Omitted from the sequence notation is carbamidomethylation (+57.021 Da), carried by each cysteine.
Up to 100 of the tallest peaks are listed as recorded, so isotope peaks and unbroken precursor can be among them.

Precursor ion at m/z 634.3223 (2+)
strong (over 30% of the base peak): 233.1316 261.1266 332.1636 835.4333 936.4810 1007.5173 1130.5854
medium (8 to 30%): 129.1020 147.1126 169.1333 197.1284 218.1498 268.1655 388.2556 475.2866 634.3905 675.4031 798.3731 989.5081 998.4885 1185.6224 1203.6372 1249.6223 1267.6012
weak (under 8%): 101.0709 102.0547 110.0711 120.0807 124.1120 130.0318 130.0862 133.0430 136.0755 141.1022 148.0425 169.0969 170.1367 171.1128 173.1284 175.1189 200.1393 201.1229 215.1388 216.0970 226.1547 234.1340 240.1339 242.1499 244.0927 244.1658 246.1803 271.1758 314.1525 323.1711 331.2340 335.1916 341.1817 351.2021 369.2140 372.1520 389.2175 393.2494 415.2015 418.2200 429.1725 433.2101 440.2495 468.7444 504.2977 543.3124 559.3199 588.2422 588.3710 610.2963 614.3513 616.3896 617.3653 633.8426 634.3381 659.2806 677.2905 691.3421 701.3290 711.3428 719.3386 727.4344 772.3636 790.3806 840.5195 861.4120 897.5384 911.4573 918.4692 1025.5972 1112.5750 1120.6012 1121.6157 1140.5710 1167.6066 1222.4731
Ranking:
1) M[Oxidation]LATCSLSGIAK | 99%
Chemical formula: C52H94N14O18S2
Theoretical neutral mass: 1266.6312 Da
Bond coverage: 11 of 11
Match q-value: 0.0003
Neutral mass: 1266.630 Da
Residues the ladder does not order: none
Fragment annotation:
147.1126 → y1
218.1498 → y2
331.2340 → y3
388.2556 → y4
475.2866 → y5
588.3710 → y6
675.4031 → y7
835.4333 → y8
418.2200 → y8(2+)
936.4810 → y9
468.7444 → y9(2+)
1007.5173 → y10
1120.6012 → y11
261.1266 → b2
332.1636 → b3
433.2101 → b4
129.1020 → y1-H2O
130.0862 → y1-NH3
200.1393 → y2-H2O
201.1229 → y2-NH3
918.4692 → y9-H2O
989.5081 → y10-H2O
197.1284 → b2-CH4SO
268.1655 → b3-CH4SO
314.1525 → b3-H2O
369.2140 → b4-CH4SO
415.2015 → b4-H2O
233.1316 → a2
171.1128 → internal GI
242.1499 → internal GIA
133.0430 → immonium C(cam)
234.1340 → a2 isotope

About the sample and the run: The sample was sourced from Nicotiana benthamiana. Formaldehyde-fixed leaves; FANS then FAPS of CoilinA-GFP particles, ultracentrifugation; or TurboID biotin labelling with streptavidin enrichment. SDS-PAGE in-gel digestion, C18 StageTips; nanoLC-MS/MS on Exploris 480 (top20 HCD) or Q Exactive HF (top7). Sample details: material: leaf nuclear fractions and isolated Cajal bodies; extract: fluorescence-activated sorted nuclei and particles, crosslink reversed; method: label-free, Orbitrap Exploris 480, top20 HCD; pooled peak list. Proteins were subjected to digestion with trypsin. Where isotope peaks gave a fragment's charge, it was converted to its singly charged m/z.